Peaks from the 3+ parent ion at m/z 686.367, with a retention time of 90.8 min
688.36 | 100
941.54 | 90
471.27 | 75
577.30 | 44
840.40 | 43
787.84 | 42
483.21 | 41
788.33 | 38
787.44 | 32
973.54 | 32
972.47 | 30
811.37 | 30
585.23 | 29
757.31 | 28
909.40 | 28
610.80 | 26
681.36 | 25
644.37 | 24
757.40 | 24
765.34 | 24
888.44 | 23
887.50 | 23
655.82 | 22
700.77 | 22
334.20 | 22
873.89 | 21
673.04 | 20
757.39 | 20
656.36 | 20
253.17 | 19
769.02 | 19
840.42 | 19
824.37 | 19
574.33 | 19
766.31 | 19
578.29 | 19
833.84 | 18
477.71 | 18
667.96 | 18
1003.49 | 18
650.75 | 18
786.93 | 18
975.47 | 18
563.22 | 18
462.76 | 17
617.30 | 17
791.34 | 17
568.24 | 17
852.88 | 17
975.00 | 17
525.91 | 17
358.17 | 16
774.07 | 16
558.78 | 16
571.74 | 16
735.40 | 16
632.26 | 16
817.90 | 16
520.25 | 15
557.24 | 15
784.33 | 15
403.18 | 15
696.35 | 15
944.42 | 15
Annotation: 644.37: y5, 941.54: y8, 471.27: y8 2+, 358.17: b3, 840.40: b8, 1003.49: b9, 462.76: y8-NH3 2+
Plausible peptides:
- LDEIGSPQYLPSIQDILR 0.85
Chemical formula: C92H149N23O30
Monoisotopic mass: 2056.0841 Da
Cleavages seen: 5 of 17
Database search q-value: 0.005
Residues the ladder does not order: L1-E3, I4-Q8, P11-I13, Q14-R18

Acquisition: The sample was sourced from Adineta vaga. Recorded for this sample: material: whole animal soluble protein extract. Digested with trypsin. Measurements were performed with timsTOF Pro as the instrument.